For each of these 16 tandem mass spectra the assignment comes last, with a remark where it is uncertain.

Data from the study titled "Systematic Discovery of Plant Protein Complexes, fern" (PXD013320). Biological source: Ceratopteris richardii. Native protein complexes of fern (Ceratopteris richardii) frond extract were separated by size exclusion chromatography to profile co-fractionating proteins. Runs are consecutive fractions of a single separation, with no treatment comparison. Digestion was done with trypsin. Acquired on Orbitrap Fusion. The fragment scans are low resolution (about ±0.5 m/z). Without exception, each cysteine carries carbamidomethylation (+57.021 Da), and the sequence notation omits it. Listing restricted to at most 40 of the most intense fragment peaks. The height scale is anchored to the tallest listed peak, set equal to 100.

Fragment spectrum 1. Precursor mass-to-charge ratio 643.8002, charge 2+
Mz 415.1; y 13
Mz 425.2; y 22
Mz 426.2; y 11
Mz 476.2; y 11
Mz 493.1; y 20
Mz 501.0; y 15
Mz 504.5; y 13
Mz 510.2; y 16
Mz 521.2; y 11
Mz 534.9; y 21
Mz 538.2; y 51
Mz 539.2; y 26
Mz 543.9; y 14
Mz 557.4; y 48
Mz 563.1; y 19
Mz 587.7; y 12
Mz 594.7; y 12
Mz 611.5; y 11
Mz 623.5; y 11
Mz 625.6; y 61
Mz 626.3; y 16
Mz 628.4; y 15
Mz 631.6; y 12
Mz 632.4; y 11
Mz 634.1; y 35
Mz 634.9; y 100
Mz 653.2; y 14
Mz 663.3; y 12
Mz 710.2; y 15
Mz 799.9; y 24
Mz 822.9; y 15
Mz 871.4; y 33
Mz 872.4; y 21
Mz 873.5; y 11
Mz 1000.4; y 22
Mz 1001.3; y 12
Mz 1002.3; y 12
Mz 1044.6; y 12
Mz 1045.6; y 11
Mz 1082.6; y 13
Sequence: ATLESMCFQAK at M+1 - firm, 98%
From protein: glycerol kinase (KP509_38G065200, A0A8T2Q4K6)
Taxon: Ceratopteris richardii
Stretches of unproven order: A1-T2, S5-M6, F8-K11
Peak assignments:
- 415.1: b4
- 476.2: y4-NH3
- 493.1: y4
- 557.4: y9++
- 634.1: p-H2O++
- 653.2: y5
- 871.4: y7
- 872.4: y7 isotope
- 1000.4: y8
- 1001.3: y8 isotope

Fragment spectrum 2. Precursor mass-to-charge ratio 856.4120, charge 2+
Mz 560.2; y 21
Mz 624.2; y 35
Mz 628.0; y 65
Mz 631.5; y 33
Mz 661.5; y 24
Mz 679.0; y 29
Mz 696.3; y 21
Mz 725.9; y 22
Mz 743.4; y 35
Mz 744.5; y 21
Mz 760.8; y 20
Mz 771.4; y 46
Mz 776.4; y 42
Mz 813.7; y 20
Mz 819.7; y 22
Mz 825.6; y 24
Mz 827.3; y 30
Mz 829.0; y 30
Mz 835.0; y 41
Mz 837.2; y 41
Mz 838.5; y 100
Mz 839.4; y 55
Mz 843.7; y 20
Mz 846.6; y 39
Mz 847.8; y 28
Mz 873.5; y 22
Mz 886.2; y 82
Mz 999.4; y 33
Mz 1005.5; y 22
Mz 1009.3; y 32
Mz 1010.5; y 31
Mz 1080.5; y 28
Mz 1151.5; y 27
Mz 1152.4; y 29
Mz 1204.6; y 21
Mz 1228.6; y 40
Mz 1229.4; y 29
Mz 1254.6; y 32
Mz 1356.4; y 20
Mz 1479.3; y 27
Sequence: LLEQNDLDFGYDAAK - good, 90%
Stretches of unproven order: N5-D6, G10-K15
Peak assignments:
- 624.2: y6
- 679.0: y12++
- 696.3: b6-NH3
- 743.4: y13++
- 771.4: y7
- 886.2: y8
- 999.4: y9
- 1228.6: y11
- 1229.4: y11 isotope
- 1356.4: y12

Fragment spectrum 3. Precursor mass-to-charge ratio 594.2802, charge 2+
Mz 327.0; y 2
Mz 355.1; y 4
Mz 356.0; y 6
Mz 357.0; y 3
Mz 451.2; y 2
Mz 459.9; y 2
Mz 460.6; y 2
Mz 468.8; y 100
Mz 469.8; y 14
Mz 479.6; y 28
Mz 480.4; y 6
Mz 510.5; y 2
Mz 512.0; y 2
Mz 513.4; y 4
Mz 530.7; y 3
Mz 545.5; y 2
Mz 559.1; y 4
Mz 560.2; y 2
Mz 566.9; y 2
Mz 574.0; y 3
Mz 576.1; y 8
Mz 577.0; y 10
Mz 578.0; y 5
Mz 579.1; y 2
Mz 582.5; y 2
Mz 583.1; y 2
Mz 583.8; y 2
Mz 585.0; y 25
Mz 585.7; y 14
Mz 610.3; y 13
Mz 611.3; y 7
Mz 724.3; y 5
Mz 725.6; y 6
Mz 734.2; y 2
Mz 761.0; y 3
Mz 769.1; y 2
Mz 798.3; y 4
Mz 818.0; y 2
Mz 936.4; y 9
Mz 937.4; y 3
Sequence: YSPDNPPSGPR at M+1 - firm, 99%
From protein: NADP-dependent oxidoreductase domain-containing protein (KP509_06G005400, A0A8T2UI69)
Taxon: Ceratopteris richardii
Stretches of unproven order: Y1-S2, P3-D4, P7-R11
Peak assignments:
- 468.8: y9++
- 513.4: y5
- 559.1: b5-H2O
- 585.0: p-H2O++
- 610.3: y6
- 724.3: y7
- 936.4: y9
- 937.4: y9 isotope

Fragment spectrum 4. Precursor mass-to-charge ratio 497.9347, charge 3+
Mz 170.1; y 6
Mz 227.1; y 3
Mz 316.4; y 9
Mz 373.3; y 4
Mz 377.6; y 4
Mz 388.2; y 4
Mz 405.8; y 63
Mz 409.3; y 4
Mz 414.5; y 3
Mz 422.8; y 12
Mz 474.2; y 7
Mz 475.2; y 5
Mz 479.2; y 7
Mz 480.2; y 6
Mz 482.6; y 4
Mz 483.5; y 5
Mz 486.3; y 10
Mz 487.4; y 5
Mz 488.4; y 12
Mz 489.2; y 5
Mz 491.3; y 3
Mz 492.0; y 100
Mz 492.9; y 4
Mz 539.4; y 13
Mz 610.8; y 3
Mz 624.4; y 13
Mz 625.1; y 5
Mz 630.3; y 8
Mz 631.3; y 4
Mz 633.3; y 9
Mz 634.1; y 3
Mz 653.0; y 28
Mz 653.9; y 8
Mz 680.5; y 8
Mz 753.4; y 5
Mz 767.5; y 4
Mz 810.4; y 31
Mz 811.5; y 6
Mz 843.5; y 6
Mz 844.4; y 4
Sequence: WGAVPHGGVGVGLER at M+1 - good, 90%
From protein: aspartate--tRNA ligase (KP509_13G011400, A0A8T2TGJ6)
Taxon: Ceratopteris richardii
Stretches of unproven order: A3-V4, P5-H6, G7-V11, G12-R15
Peak assignments:
- 474.2: y4
- 492.0: p-H2O+++
- 539.4: y11++
- 624.4: y13++
- 653.0: y14++
- 843.5: y9
- 844.4: y9 isotope

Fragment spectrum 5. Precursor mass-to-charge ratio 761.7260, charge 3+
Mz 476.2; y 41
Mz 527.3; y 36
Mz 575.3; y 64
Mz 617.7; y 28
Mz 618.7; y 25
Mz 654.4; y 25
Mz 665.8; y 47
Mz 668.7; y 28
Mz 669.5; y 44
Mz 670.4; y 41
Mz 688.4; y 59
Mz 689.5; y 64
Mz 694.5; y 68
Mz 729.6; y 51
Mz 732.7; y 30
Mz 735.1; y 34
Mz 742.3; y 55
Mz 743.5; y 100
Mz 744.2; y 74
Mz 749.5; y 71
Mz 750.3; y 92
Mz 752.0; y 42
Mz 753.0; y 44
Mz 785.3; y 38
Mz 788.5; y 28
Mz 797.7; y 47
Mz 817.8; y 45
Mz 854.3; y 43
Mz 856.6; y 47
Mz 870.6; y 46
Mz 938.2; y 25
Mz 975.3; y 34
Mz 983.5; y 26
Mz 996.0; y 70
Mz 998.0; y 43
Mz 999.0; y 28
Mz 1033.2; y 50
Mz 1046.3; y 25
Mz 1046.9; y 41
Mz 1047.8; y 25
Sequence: LKEENGLTYSTDEILVSNGAK at M+2 - good, 90%
From protein: Aminotransferase class I/classII large domain-containing protein (KP509_10G015900, A0A8T2TWG8)
Taxon: Ceratopteris richardii
Stretches of unproven order: L1-L7, T8-Y9, S10-I14, S17-K21
Peak assignments:
- 476.2: y5
- 575.3: y6
- 617.7: y12++
- 654.4: b6-NH3
- 688.4: y7
- 749.5: y14++
- 788.5: b14-H2O++
- 797.7: b14++
- 854.3: b15++
- 938.2: b17-H2O++

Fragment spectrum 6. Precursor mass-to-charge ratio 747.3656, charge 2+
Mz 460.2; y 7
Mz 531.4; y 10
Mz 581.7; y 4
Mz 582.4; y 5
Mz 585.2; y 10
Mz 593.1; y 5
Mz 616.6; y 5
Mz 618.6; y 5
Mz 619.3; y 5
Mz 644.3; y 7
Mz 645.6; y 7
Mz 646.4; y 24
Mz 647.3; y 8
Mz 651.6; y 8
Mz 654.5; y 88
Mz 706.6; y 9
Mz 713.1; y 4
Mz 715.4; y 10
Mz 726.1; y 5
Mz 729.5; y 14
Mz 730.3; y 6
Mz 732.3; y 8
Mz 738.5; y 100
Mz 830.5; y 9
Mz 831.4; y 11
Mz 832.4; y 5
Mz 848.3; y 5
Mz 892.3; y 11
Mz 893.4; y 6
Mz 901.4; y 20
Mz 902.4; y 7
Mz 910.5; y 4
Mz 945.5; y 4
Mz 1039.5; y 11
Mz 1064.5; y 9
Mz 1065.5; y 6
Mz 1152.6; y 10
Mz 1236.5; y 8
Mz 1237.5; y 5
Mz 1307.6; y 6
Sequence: SVAN(deam)GYADALAEVGR - good, 95%
From protein: Uncharacterized protein (KP509_27G011900, A0A8T2RGC4)
Taxon: Ceratopteris richardii
Stretches of unproven order: S1-V2, N4-G5, E12-R15
Peak assignments:
- 460.2: y4
- 531.4: y5
- 644.3: y6
- 654.5: y13++
- 715.4: y7
- 738.5: p-H2O++
- 830.5: y8
- 901.4: y9
- 902.4: y9 isotope
- 945.5: b10-H2O
- 1064.5: y10
- 1065.5: y10 isotope
- 1236.5: y12
- 1237.5: y12 isotope
- 1307.6: y13

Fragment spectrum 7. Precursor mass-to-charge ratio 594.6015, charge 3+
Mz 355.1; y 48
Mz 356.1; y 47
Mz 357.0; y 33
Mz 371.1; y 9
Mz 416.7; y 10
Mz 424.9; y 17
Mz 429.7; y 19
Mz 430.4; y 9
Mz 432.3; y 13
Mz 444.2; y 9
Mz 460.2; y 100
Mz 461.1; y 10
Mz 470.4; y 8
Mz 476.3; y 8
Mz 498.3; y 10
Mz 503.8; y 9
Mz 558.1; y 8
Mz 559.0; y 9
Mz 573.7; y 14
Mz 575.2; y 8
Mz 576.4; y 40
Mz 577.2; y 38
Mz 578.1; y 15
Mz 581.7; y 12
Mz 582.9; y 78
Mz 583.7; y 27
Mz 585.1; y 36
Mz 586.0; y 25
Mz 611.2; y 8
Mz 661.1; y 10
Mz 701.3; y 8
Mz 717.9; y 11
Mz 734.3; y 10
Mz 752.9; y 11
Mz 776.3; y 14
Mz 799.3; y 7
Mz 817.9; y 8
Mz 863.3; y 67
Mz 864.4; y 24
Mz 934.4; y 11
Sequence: RM(ox)NAMNNASDNASELK - tentative, 50% or RMNAM(ox)NNASDNASELK - tentative, 50%
The fragments leave the site open.
From protein: F-ATPase gamma subunit (KP509_22G059100, A0A8T2S5K9)
Taxon: Ceratopteris richardii
Peak assignments (top candidate):
- 371.1: y3-H2O
- 424.9: b7++
- 432.3: y8++
- 460.2: b8++
- 476.3: y4
- 503.8: b9++
- 581.7: y11++
- 661.1: y6
- 734.3: b6
- 752.9: b14-H2O++
- 776.3: y7
- 863.3: y8
- 864.4: y8 isotope
- 934.4: y9

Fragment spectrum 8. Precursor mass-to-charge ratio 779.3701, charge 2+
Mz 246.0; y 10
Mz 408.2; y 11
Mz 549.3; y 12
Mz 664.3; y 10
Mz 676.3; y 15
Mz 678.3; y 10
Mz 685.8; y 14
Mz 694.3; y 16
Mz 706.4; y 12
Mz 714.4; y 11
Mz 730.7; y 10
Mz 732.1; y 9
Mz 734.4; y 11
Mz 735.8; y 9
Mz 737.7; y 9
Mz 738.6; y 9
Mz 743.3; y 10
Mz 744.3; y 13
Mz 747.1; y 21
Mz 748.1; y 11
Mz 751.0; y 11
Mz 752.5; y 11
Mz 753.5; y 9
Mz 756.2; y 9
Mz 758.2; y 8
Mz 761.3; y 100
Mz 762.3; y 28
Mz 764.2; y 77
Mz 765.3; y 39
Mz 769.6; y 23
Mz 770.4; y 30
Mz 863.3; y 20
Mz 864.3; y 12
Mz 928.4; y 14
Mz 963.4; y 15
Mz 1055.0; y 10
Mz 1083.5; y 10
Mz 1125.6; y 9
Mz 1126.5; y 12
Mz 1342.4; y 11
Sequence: LTGCYVVGSAGTDEK at M+1 - fair, 75%
Peak assignments:
- 549.3: y5
- 676.3: b6-H2O
- 694.3: b6
- 747.1: y8-NH3
- 748.1: y8-NH3 isotope
- 764.2: y8
- 765.3: y8 isotope
- 769.6: p-H2O++
- 863.3: y9
- 864.3: y9 isotope
- 1125.6: y11
- 1342.4: y13

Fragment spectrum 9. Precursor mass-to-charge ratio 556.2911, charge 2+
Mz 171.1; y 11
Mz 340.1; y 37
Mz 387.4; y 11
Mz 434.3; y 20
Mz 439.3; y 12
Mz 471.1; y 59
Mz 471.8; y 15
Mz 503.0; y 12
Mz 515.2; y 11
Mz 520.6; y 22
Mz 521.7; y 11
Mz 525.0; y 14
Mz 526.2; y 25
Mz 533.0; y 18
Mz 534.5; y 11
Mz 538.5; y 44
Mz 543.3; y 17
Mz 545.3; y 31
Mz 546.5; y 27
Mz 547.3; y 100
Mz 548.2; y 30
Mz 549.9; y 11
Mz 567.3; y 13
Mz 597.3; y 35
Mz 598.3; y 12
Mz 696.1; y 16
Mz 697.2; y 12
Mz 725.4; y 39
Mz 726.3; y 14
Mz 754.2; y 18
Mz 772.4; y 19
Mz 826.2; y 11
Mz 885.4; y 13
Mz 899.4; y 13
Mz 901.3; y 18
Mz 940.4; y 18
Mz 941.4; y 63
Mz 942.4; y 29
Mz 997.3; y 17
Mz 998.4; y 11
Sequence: AVSEQASVLAH - firm, 99%
From protein: Acetylornithine transaminase (KP509_32G040400, A0A8T2QUC5)
Taxon: Ceratopteris richardii
Specificity: one end was not made by the enzyme
Stretches of unproven order: S3-E4, A10-H11
Peak assignments:
- 171.1: b2
- 340.1: y3
- 439.3: y4
- 471.1: y9++
- 515.2: b5
- 520.6: y10++
- 526.2: y5
- 547.3: p-H2O++
- 597.3: y6
- 598.3: y6 isotope
- 725.4: y7
- 726.3: y7 isotope
- 772.4: b8
- 885.4: b9
- 941.4: y9
- 942.4: y9 isotope

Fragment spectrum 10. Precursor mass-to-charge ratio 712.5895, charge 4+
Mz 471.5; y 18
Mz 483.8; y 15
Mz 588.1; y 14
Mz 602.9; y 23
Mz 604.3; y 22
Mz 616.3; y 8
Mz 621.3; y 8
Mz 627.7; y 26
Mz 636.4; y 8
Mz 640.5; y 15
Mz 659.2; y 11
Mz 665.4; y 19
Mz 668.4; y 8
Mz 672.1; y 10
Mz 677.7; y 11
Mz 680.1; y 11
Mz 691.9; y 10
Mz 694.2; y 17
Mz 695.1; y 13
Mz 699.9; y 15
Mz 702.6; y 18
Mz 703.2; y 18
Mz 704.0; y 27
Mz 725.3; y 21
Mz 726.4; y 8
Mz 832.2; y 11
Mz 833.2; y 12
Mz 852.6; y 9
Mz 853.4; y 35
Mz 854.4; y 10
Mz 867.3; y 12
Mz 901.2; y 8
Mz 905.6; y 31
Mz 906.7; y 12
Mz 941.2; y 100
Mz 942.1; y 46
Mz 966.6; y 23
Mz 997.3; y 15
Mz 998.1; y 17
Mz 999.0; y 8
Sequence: INSVEEGIHHCNASNFALQGCIFTK at M+1 - good, 90%
From protein: NADP-dependent glyceraldehyde-3-phosphate dehydrogenase (KP509_07G028200, A0A8T2UGD2)
Taxon: Ceratopteris richardii
Stretches of unproven order: I1-N15, C21-K25
Peak assignments:
- 483.8: y8++
- 668.4: y5
- 725.3: y6
- 726.4: y6 isotope
- 832.2: b15++
- 853.4: y7
- 854.4: y7 isotope
- 905.6: b16++
- 941.2: b17++
- 966.6: y8
- 997.3: b18++

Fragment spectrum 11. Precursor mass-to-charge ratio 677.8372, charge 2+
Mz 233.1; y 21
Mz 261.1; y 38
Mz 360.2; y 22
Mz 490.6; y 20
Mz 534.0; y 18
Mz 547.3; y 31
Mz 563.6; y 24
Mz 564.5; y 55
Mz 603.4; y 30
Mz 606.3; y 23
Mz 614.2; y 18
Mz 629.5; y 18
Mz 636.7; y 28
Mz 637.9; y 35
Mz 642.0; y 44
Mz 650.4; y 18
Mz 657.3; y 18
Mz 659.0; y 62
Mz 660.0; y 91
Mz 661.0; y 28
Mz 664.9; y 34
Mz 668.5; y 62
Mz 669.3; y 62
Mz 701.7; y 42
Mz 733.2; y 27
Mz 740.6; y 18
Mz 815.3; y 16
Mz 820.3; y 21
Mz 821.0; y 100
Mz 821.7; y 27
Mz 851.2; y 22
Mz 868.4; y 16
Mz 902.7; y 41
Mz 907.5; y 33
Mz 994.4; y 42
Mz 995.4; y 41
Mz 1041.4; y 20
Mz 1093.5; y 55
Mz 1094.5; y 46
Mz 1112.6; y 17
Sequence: FIVSSSDDQTVR at M+1 - firm, 99%
From protein: Uncharacterized protein (KP509_05G024600, A0A8T2UM82)
Taxon: Ceratopteris richardii
Stretches of unproven order: F1-I2, Q9-R12
Peak assignments:
- 233.1: a2
- 261.1: b2
- 360.2: b3
- 547.3: y10++
- 668.5: p-H2O++
- 669.3: p-NH3++
- 733.2: y6
- 820.3: y7
- 851.2: b8
- 907.5: y8
- 994.4: y9
- 1093.5: y10
- 1094.5: y10 isotope

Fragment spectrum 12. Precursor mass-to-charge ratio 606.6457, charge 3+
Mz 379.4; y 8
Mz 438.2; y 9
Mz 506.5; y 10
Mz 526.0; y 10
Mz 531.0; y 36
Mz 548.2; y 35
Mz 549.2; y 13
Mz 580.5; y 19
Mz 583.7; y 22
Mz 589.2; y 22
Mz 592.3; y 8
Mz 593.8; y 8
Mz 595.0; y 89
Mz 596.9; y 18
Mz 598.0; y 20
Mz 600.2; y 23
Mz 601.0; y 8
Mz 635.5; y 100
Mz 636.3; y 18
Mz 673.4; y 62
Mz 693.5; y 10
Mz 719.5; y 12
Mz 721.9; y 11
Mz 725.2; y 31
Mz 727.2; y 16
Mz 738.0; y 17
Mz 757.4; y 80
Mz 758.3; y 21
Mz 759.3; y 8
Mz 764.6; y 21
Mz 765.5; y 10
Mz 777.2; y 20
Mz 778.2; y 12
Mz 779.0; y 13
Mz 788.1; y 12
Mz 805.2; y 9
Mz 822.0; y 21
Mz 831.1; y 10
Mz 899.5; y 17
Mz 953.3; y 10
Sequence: FREDAWVRPGGGGGISR at M+1 - firm, 99%
From protein: coproporphyrinogen oxidase (KP509_38G006300, A0A8T2Q2A6)
Taxon: Ceratopteris richardii
Stretches of unproven order: F1-D4, A5-W6, V7-R8, P9-G13, I15-S16
Peak assignments:
- 379.4: y9++
- 531.0: b8++
- 548.2: b4
- 549.2: b4 isotope
- 635.5: y13++
- 693.5: b13++
- 721.9: b14++
- 757.4: y9 or y15++
- 805.2: b6
- 822.0: b16++

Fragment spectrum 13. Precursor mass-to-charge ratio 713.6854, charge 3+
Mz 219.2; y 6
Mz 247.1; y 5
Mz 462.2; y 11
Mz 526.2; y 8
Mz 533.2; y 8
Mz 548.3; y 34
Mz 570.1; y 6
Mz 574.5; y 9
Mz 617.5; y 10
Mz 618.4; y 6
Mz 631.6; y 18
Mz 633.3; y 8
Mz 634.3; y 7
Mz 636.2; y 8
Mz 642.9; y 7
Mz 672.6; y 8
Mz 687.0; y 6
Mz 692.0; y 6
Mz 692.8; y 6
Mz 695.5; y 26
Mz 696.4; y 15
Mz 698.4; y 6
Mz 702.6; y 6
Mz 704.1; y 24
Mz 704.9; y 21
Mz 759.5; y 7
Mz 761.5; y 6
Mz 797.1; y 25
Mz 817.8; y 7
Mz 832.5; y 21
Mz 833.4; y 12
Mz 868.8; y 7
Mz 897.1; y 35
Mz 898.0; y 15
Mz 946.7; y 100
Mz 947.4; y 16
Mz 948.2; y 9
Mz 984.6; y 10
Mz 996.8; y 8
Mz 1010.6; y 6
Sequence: FVVEAANHPTDPDADEILGK at M+1 - good, 90%
From protein: Glutamate dehydrogenase (KP509_10G004000, A0A8T2TSE6)
Taxon: Ceratopteris richardii
Stretches of unproven order: F1-V2, P9-K20
Peak assignments:
- 219.2: a2
- 247.1: b2
- 617.5: b6
- 618.4: b6 isotope
- 631.6: y18+++ or b12-NH3++
- 636.2: y12++
- 695.5: y13-H2O++
- 704.1: y13++
- 761.5: y14++
- 797.1: y15++
- 832.5: y16++
- 897.1: y17++
- 946.7: y18++

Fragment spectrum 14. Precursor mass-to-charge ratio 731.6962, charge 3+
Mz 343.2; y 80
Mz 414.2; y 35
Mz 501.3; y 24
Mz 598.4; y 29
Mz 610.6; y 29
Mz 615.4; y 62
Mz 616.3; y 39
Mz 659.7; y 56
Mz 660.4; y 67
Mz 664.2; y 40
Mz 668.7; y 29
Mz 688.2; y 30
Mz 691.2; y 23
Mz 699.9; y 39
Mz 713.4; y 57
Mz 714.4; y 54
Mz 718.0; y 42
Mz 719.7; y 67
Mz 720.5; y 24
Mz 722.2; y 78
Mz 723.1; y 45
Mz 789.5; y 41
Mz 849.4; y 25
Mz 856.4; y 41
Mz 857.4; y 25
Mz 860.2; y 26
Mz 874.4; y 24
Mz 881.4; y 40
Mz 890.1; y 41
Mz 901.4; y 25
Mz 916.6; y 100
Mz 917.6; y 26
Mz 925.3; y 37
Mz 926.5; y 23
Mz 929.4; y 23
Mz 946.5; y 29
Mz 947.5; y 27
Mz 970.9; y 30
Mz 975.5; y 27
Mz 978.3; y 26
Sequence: AIM(ox)ISDAMETGTVQINSAPAR at M+1 - fair, 80% or AIMISDAM(ox)ETGTVQINSAPAR at M+1 - speculative, 5%
The fragments leave the site open.
From protein: NADP-dependent glyceraldehyde-3-phosphate dehydrogenase (KP509_07G028200, A0A8T2UGD2)
Taxon: Ceratopteris richardii
Peak assignments (top candidate):
- 343.2: y3
- 414.2: y4
- 501.3: y5
- 615.4: y6
- 668.7: b13++
- 789.5: b15++
- 849.4: b8
- 856.4: y8
- 857.4: y8 isotope
- 874.4: y17++
- 890.1: b17++
- 916.6: b18-H2O++
- 925.3: b18++
- 978.3: b9

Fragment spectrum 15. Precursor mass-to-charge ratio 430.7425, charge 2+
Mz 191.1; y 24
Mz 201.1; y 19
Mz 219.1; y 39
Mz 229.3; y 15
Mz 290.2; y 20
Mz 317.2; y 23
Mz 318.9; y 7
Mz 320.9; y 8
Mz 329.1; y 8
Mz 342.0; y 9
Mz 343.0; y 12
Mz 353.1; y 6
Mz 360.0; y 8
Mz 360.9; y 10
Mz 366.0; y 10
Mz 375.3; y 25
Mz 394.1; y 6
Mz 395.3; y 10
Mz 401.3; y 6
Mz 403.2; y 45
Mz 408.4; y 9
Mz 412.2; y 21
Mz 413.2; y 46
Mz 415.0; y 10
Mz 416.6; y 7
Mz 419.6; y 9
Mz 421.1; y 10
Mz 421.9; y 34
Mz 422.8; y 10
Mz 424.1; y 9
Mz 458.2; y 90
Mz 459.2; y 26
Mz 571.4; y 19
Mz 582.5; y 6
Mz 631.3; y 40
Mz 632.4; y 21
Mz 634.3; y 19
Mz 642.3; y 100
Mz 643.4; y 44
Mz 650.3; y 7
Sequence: TKNRADR - speculative, 25% or SGAQRAAAK at M+1 - speculative, 15%
The fragments do not clearly separate these candidates.
Peak assignments (top candidate):
- 290.2: y2
- 421.9: p-H2O++
- 571.4: b5
- 631.3: y5
- 632.4: y5 isotope

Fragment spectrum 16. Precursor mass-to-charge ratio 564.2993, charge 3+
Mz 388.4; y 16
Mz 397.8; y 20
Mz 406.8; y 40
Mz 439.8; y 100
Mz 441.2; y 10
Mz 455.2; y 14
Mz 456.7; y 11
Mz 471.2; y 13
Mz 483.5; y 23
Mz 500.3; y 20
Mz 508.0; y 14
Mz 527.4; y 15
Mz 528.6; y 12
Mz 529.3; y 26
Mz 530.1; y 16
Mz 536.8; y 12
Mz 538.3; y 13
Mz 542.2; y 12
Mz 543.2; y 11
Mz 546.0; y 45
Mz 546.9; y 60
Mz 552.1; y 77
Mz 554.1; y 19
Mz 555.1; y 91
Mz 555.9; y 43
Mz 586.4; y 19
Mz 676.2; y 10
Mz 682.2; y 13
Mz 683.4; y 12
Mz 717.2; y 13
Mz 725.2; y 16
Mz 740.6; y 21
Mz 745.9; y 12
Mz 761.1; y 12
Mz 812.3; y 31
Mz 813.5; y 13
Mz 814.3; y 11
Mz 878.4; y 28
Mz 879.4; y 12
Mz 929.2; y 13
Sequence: IRPPSSSSPVYSPTSK at M+1 - fair, 65%
Peak assignments:
- 406.8: b8++
- 439.8: y8++
- 455.2: b9++
- 483.5: y9++
- 586.4: b11++
- 682.2: y6
- 725.2: b7
- 812.3: b8
- 813.5: b8 isotope
- 878.4: y8
- 879.4: y8 isotope